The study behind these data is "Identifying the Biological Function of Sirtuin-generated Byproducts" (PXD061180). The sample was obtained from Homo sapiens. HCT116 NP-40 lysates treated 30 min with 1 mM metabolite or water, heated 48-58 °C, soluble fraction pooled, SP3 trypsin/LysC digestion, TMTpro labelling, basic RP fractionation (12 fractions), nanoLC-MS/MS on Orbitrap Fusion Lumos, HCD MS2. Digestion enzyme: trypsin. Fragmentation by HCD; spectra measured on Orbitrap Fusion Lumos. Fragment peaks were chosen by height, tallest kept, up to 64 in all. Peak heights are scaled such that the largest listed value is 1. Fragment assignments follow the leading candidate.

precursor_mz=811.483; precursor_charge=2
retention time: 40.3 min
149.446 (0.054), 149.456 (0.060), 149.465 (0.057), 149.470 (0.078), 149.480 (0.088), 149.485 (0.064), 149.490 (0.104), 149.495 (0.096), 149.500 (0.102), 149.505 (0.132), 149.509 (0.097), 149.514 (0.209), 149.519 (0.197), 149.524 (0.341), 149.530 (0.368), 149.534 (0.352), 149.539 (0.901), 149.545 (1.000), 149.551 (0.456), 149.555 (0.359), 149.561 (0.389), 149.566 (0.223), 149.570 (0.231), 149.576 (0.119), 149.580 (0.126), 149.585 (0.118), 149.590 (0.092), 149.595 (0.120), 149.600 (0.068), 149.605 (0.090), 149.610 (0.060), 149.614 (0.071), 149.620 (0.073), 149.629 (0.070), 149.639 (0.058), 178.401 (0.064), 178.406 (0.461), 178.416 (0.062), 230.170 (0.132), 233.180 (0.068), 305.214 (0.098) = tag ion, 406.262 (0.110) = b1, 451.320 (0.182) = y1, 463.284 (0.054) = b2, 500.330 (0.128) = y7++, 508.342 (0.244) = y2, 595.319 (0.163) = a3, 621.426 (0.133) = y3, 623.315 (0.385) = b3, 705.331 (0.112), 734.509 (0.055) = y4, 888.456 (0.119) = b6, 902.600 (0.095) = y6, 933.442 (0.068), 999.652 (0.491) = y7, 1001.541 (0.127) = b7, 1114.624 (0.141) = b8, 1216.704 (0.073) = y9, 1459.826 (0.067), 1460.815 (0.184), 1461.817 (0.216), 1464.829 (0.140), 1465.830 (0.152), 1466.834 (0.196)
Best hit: (tmtpro)-TGC(cam)PPALLGK(tmtpro) (confidence 0.99)
Molecular formula: C60[13C]14H126N14[15N]4O19S
Theoretical neutral mass: 1620.9518 Da
Share of listed intensity explained: 23%
Protein: Zinc finger protein 217 (ZNF217, O75362)
Taxon: Homo sapiens
Stretches of unproven order: P5-A6